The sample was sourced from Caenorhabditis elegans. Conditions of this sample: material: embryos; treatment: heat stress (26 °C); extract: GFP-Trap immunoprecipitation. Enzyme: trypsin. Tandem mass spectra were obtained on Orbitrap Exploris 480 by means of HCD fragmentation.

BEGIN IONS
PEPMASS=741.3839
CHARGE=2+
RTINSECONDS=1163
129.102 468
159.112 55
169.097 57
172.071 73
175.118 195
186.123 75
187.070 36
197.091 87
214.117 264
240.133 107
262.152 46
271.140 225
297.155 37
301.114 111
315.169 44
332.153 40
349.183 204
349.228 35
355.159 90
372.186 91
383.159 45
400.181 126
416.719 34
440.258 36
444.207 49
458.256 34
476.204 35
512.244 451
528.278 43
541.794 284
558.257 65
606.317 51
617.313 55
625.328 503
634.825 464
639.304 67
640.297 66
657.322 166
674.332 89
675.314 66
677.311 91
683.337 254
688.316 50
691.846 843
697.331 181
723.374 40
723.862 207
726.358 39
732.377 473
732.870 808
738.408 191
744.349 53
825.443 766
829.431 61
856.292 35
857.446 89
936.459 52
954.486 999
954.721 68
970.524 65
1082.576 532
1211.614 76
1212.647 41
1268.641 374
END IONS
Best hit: VNGEKESIIYSSR
Match probability: 0.99
Mods: none; Calculated monoisotopic mass: 1480.7522 Da; Error: +0.7 ppm; Intensity explained: 81%; Backbone bonds with an ion: 12 of 12; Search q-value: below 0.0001
Fragment annotation:
172.071,int NG
175.118,y_1
186.123,a_2
187.070,int GE
197.091,b_2-NH3
214.117,b_2
262.152,y_2
271.140,b_3
301.114,int NGE
332.153,y_3-NH3
349.183,y_3
372.186,a_4
383.159,b_4-NH3
400.181,b_4
444.207,int GEKE
458.256,int KESI
512.244,y_4
528.278,b_5
541.794,y_9²⁺
606.317,y_10²⁺
625.328,y_5
634.825,y_11²⁺
639.304,b_6-H2O
640.297,b_6-NH3
657.322,b_6
683.337,y_12-NH3²⁺
691.846,y_12²⁺
732.377,parent-H2O²⁺
732.870,parent-NH3²⁺
738.408,y_6
744.349,b_7
825.443,y_7
954.486,y_8
970.524,b_9
1082.576,y_9
1211.614,y_10
1268.641,y_11